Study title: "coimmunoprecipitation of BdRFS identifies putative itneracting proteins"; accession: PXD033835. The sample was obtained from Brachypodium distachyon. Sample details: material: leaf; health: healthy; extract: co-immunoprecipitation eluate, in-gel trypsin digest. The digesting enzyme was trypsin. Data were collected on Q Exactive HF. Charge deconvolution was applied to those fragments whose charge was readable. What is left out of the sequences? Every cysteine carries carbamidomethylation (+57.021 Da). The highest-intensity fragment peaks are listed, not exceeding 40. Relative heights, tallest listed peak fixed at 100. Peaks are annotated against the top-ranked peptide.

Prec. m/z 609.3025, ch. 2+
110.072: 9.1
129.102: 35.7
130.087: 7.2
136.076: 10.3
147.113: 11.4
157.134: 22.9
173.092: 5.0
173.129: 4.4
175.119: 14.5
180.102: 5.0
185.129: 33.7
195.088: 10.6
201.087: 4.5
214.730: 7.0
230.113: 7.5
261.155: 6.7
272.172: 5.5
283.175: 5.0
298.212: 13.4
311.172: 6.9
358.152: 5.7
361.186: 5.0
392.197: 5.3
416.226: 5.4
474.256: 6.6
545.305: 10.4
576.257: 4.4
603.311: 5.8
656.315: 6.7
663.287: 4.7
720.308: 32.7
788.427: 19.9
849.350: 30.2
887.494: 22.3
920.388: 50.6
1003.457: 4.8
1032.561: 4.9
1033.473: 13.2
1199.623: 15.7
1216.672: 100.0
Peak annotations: [(157.134, "a2"), (175.119, "y1"), (185.129, "b2"), (272.172, "y2"), (298.212, "b3"), (416.226, "y4"), (576.257, "y5"), (663.287, "y6"), (720.308, "y7"), (849.350, "y8"), (920.388, "y9"), (1033.473, "y10")]
Sequence: ALIAEGSCGSPR, 0.99
Precursor mass error: +2.8 ppm
Bonds covered: 9 of 11
Source protein: Glucose-6-phosphate isomerase (LOC100828035, I1IQV5)
Residues: 598-609
Protein's organism: Brachypodium distachyon
Order taken from the database: A1-L2, G9-S10